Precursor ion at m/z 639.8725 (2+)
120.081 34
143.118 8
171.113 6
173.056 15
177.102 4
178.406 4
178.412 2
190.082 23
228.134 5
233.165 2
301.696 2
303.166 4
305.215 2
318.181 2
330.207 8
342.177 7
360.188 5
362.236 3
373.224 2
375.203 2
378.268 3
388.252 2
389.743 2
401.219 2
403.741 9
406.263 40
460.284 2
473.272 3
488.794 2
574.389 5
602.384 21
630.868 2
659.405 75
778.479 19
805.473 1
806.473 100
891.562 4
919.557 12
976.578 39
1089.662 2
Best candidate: [+304.2071]-TPVGFIGLGN [very high, 99%]
Calculated monoisotopic mass: 1277.7304 Da
Precursor mass error: +0.0 ppm
Bond coverage: 7 of 9
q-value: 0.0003
Taxon: Homo sapiens
Peptide ends: one end was not made by the enzyme
Stretches of unproven order: P2-V3, G9-N10
Fragment matches: 190.082 y2 | 303.166 y3 | 360.188 y4 | 473.272 y5 | 406.263 b1 | 602.384 b3 | 659.405 b4 | 806.473 b5 | 919.557 b6 | 976.578 b7 | 1089.662 b8 | 173.056 y2-17 | 342.177 y4-18 | 378.268 a1 | 574.389 a3 | 778.479 a5 | 891.562 a6 | 630.868 parent-18^2 | 143.118 int. IG-28 | 171.113 int. IG | 228.134 int. GLG | 318.181 int. GFI | 375.203 int. GFIG | 401.219 int. PVGF | 120.081 imm(F) | 305.215 cleaved tag

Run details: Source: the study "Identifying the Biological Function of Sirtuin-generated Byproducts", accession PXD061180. The biological source of the sample is Homo sapiens. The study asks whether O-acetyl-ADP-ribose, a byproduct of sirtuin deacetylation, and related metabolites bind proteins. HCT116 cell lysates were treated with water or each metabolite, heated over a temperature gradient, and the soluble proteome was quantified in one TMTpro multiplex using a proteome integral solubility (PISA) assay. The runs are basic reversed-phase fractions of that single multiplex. The sample: strain: HCT116; material: cell lysate; extract: soluble fraction after 48-58 °C heat gradient; multiplexed treatments: water control, O-acetyl-ADP-ribose, ADP-ribose, nicotinamide, NAD, AMP (1 mM each). The peptides result from digestion with trypsin. The mass spectrometer used was Orbitrap Fusion Lumos, with HCD as the fragmentation method.